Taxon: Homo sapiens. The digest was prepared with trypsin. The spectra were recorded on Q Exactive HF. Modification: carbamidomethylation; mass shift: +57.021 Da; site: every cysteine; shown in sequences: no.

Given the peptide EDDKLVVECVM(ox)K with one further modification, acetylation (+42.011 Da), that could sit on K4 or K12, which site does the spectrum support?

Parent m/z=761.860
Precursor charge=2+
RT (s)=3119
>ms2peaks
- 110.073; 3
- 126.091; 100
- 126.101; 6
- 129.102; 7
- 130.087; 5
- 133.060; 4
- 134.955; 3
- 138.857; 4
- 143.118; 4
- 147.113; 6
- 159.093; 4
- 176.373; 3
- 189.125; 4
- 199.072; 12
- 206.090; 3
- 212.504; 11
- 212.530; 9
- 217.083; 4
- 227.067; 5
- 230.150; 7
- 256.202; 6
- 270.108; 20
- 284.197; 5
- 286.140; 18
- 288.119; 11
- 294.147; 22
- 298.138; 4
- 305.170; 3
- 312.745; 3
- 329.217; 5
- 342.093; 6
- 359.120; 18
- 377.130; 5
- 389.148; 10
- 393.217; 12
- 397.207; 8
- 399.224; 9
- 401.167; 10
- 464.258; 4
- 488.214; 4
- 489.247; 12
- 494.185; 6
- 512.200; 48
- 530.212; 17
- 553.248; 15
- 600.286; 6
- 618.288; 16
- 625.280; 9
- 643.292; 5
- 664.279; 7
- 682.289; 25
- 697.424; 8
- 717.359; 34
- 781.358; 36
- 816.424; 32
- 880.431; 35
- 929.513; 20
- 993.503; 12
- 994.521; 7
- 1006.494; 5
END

The modification sits at K4, so the peptide is EDDK(ac)LVVECVM(ox)K. What is seen for y5 at 682.289, y6 at 781.358 and y7 at 880.431 fits K4 and does not fit K12.

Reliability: high
Identified fragments:
mz,ion
147.113,y1
294.147,y2
393.217,y3
553.248,y4
682.289,y5
781.358,y6
880.431,y7
993.503,y8
530.212,b4
643.292,b5
129.102,y1-H2O
130.087,y1-NH3
230.150,y2-CH4SO
329.217,y3-CH4SO
489.247,y4-CH4SO
618.288,y5-CH4SO
664.279,y5-H2O
717.359,y6-CH4SO
816.424,y7-CH4SO
929.513,y8-CH4SO
227.067,b2-H2O
342.093,b3-H2O
512.200,b4-H2O
625.280,b5-H2O
217.083,a2
389.148,int VEC
399.224,int DK(ac)L
401.167,int DDK(ac)
488.214,int VVEC
126.091,imm(K(ac)-NH3)
143.118,imm(K(ac))